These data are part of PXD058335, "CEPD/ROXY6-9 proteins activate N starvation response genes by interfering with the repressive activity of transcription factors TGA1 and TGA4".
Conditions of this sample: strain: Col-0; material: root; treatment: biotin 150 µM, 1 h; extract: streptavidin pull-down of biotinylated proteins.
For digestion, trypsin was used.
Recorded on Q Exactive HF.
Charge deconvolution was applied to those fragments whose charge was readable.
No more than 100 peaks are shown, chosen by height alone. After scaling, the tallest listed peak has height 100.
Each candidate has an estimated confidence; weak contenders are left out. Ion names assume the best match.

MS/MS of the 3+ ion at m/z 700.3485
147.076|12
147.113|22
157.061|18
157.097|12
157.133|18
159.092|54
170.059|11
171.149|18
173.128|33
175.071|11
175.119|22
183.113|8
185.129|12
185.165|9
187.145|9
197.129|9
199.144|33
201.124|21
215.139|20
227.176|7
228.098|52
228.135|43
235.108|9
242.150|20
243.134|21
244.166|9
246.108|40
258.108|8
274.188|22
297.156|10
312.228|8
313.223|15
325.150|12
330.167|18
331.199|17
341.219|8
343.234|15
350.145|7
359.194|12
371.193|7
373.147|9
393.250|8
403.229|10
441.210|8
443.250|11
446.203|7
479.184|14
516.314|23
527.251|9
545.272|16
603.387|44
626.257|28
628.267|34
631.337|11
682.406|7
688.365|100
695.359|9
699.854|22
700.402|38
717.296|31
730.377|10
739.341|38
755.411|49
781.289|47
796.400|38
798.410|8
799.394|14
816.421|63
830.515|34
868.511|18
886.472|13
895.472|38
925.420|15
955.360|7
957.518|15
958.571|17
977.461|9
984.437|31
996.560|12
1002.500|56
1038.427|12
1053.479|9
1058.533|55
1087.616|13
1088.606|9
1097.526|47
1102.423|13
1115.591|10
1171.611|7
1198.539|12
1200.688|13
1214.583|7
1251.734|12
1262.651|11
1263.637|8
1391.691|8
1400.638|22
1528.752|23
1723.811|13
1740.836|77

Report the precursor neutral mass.
The neutral mass is 2098.024 Da, from (m/z − 1.00728) × 3.

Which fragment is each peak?
a2 at 147.076 | b2-H2O at 157.061 | immonium W at 159.092 | b2 at 175.071 | y1 at 175.119 | b3-H2O at 228.098 | b3 at 246.108 | y2 at 274.188 | a4 at 331.199 | internal PDH at 350.145 | b4 at 359.194 | y3 at 403.229 | y4 at 516.314 | internal PDHEF at 626.257 | y5 at 631.337 | y6 at 688.365 | internal PDHEFI at 739.341 | y7-H2O at 798.410 | y7-NH3 at 799.394 | y7 at 816.421 | b9 at 984.437 | y8 at 1002.500 | b10 at 1097.526 | y9 at 1115.591 | y10 at 1262.651 | y11 at 1391.691 | y12 at 1528.752 | y14-NH3 at 1723.811 | y14 at 1740.836

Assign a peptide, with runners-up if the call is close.
SSAIPDHEFIWQGDLEVR (confidence 0.99)

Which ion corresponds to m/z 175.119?
The signal at m/z 175.119 is annotated y1: the last residue (R), charge 1+.

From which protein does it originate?
Protein PARALOG OF AIPP2 (PAIPP2, F4KE59), residues 828 to 845 (shared; other genes: 1).

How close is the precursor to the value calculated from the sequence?
The calculated m/z comes out at 700.3446, for an error of +5.6 ppm.

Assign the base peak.
The peak at m/z 688.365 comes from y6, that is, the last 6 residues (GDLEVR), charge 1+.